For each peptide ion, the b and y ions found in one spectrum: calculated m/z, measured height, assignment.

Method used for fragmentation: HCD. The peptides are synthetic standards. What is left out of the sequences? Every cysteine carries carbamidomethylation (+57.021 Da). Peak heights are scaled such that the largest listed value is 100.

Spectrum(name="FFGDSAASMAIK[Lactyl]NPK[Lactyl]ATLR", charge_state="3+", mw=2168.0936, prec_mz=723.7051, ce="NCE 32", mz_values=[175.119,288.203,295.144,330.706,352.166,379.232,389.251,436.253,460.288,467.193,536.311,554.225,592.854,625.262,660.404,696.299,755.356,757.457,783.331,871.500,914.371,985.408,1071.616,1098.492,1184.700,1255.737,1386.777,1473.809,1509.704,1544.846], intensity_values=[15,4,8,1,3,40,15,6,24,6,6,3,2,3,8,4,1,100,6,61,4,11,33,4,9,6,2,1,1,1], label=["y1","y2","b2","y5^2+","b3","y6^2+","y3","y7^2+","y4","b4","y8^2+","b5","y9^2+","b6","y5","b7","b14^2+","y6","b8","y7","b9","b10","y8","b11","y9","y10","y11","y12","b14","y13"])

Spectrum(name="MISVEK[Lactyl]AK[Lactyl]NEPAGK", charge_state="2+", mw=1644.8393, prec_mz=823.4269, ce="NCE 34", mz_values=[147.113,204.134,245.132,332.164,372.224,416.218,615.310,760.391,886.463,1215.622], intensity_values=[32,26,35,29,100,12,17,24,31,15], label=["y1","y2","b2","b3","y4","b7^2+","y6","b6","y8","y10"])

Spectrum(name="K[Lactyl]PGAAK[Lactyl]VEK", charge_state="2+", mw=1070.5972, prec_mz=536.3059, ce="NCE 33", mz_values=[147.113,276.155,298.176,355.198,426.235,497.272,697.388,796.456], intensity_values=[100,47,44,66,30,21,10,20], label=["y1","y2","b2","b3","b4","b5","b6","b7"])

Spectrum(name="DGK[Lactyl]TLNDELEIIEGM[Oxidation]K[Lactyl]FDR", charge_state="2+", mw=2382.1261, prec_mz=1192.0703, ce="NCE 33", mz_values=[173.056,175.119,290.146,373.172,437.214,474.219,637.330,816.373,841.387,970.430,1083.514,1196.598,1325.641,1438.725], intensity_values=[10,73,9,100,16,28,18,10,25,28,38,13,18,12], label=["b2","y1","y2","b3","y3","b4","y4","b7","y6","y7","y8","y9","y10","y11"])

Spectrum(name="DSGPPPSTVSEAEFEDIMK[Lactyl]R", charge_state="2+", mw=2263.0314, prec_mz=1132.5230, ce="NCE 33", mz_values=[175.119,260.088,357.140,375.235,454.193,506.276,619.360,734.387,863.429,954.456,1010.498,1139.540,1210.577,1339.620,1426.652,1525.720,1810.853,1907.906], intensity_values=[61,13,54,16,28,41,100,32,19,18,45,14,45,14,73,24,29,20], label=["y1","b3","b4","y2","b5","y3","y4","y5","y6","y16^2+","y7","y8","y9","y10","y11","y12","y15","y16"])

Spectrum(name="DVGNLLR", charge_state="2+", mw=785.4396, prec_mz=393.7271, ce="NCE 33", mz_values=[175.119,215.103,288.203,401.287,515.330,572.352], intensity_values=[46,8,15,8,7,100], label=["y1","b2","y2","y3","y4","y5"])

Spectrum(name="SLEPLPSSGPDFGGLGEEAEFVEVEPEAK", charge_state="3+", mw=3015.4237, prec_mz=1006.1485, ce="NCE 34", mz_values=[147.113,201.123,218.150,330.166,427.219,444.245,540.303,573.288,672.356,801.399,900.467,1047.536,1176.578,1190.545,1247.615,1341.632,1562.722], intensity_values=[18,49,36,7,16,100,9,18,17,28,25,23,13,7,10,9,8], label=["y1","b2","y2","b3","b4","y4","b5","y5","y6","y7","y8","y9","y10","y23^2+","y11","b14","y14"])

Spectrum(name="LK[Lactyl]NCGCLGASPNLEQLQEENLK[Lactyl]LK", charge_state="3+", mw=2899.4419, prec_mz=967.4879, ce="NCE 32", mz_values=[147.113,260.197,314.207,428.250,460.313,488.223,573.397,645.302,687.440,722.388,805.333,816.483,884.478,918.417,927.994,945.525,992.023,1048.565,1073.584,1107.512,1128.581,1133.508,1164.533,1186.668,1314.726,1443.769,1556.853,1854.981], intensity_values=[74,32,51,44,72,6,6,7,20,26,6,39,25,3,30,47,3,1,64,2,3,4,2,100,35,27,9,1], label=["y1","y2","b2","b3","y3","b8^2+","y4","b5","y5","y11^2+","b6","y6","y14^2+","b7","y15^2+","y7","y17^2+","y18^2+","y8","b19^2+","y19^2+","b10","b20^2+","y9","y10","y11","y12","y15"])